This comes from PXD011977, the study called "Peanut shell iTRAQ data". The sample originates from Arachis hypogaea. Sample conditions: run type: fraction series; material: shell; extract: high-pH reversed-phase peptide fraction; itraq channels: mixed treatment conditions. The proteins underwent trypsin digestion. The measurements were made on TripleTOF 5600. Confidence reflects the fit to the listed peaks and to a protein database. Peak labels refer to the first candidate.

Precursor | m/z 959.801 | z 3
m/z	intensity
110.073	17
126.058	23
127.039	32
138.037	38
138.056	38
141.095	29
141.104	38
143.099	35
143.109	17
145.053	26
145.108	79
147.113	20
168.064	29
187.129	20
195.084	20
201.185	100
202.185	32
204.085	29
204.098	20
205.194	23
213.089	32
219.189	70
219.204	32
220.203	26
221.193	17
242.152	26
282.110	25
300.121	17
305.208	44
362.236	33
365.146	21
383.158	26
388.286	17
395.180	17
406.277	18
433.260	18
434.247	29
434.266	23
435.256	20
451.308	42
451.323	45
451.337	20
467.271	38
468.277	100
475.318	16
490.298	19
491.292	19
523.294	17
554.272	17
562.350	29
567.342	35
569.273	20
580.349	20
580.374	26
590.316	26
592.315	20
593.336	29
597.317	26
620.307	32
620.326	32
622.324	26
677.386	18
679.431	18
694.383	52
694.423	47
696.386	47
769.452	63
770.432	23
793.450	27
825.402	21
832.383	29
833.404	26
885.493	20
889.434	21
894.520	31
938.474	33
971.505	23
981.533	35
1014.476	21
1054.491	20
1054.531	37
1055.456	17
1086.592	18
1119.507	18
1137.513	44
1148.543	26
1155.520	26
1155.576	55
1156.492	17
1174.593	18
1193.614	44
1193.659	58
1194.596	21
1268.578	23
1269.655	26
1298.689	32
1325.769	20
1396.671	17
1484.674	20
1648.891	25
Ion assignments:
y1 +K[+304.2054] 451.323
y5 894.520
y6 +S 981.533
y8 +PD 1193.614
y8++ 597.317
b1 +[+304.2054]-Y 468.277
b2 +V 567.342
b3 +E 696.386
b6 +END 1054.491
b9 +TLQ 1396.671
y2-H2O 562.350
y3-NH3 677.386
Top hit: [+304.2054]-YVEENDTLQSSNPDSTVNEK[+304.2054] - 90%
Modified residues: an iTRAQ 8-plex tag on the N-terminus and an iTRAQ 8-plex tag on K20; Formula: C107[13C]14H193N31[15N]2O47; Matched intensity: 15%; Species: Arachis hypogaea